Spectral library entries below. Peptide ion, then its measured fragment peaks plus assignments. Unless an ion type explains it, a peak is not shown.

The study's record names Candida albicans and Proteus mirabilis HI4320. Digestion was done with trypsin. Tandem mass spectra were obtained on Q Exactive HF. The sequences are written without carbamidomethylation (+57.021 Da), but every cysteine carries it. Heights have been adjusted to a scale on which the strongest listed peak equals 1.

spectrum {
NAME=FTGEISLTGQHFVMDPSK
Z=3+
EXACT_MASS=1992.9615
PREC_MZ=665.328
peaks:
120.081 1.00 imm(F),
129.103 0.10 y1-H2O,
130.087 0.09 y1-NH3,
131.082 0.02 internal TG-CO,
141.066 0.04 internal TG-H2O,
147.113 0.17 y1,
157.097 0.04 y3-H2O^2+,
159.077 0.13 internal TG,
169.061 0.02 internal GE-H2O,
173.128 0.08 internal IS-CO,
185.092 0.06 internal PS,
187.072 0.12 internal GE,
197.128 0.04 internal LT-H2O,
201.123 0.08 internal IS,
215.139 0.04 internal LT,
216.135 0.06 y2-H2O,
221.129 0.37 a2,
231.113 0.12 b2-H2O,
234.145 0.22 y2,
249.124 0.13 b2,
270.109 0.03 internal TGE-H2O,
285.135 0.06 internal HF,
288.117 0.13 internal TGE,
289.134 0.02 y5^2+,
300.155 0.05 internal GEI,
302.171 0.03 internal SLT,
306.145 0.03 b3,
313.188 0.06 y3-H2O,
331.198 0.69 y3,
384.205 0.04 internal HFV,
387.188 0.03 internal GEIS,
407.194 0.04 a4,
424.191 0.03 internal TGQH,
435.187 0.04 b4,
446.226 0.05 y4,
577.265 0.05 y5,
676.333 0.07 y6,
823.402 0.06 y7,
960.459 0.06 y8,
1145.552 0.05 y10,
1246.587 0.05 y11
}
Certainty: firm, 99%

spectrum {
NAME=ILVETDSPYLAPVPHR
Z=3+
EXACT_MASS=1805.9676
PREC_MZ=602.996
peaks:
136.076 0.23 imm(Y),
158.092 0.07 y1-NH3,
175.119 0.73 y1,
199.180 0.49 a2,
227.175 0.36 b2,
304.111 0.08 internal TDS,
348.156 0.07 internal SPY,
392.203 0.26 y3-NH3,
409.229 0.60 y3,
508.297 0.08 y4,
605.351 1.00 y5,
676.387 0.39 y6,
789.466 0.16 y7,
1049.586 0.16 y9
}
Certainty: firm, 99%

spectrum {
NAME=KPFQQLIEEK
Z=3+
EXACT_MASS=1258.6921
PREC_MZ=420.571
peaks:
120.081 1.00 imm(F),
129.102 0.75 y1-H2O,
130.087 0.47 y1-NH3,
147.113 0.50 y1,
209.129 0.13 b2-NH3,
215.139 0.17 internal IE-CO,
217.133 0.24 internal PF-CO,
226.155 0.28 b2,
243.134 0.13 internal IE,
245.131 0.08 internal PF,
258.145 0.41 y2-H2O,
276.156 0.23 y2,
355.214 0.28 b3-H2O,
373.227 0.16 b3,
387.187 0.62 y3-H2O,
405.202 0.16 y3,
484.257 0.15 b4-NH3,
518.293 0.39 y4,
612.317 0.15 b5-NH3,
629.351 0.14 b5
}
Certainty: firm, 99%

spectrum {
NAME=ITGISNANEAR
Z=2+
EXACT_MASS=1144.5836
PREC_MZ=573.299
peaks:
143.118 0.17 internal GI-CO,
158.093 0.06 y1-NH3,
159.077 0.06 internal TG,
171.113 0.05 internal GI,
173.093 0.05 internal EA-CO,
173.128 0.07 internal IS-CO,
175.119 0.22 y1,
187.144 0.63 a2,
197.129 0.15 b2-H2O,
201.087 0.05 internal EA,
201.124 0.05 internal IS,
215.139 1.00 b2,
216.098 0.07 internal NE-CO,
244.094 0.05 internal NE,
246.156 0.22 y2,
254.150 0.33 b3-H2O,
272.161 0.08 b3,
472.218 0.05 y4-NH3,
489.242 0.11 y4,
560.279 0.13 y5,
674.321 0.17 y6,
744.327 0.06 y7-NH3,
761.354 0.74 y7,
874.436 0.08 y8,
931.461 0.49 y9,
1032.507 0.20 y10
}
Certainty: firm, 99%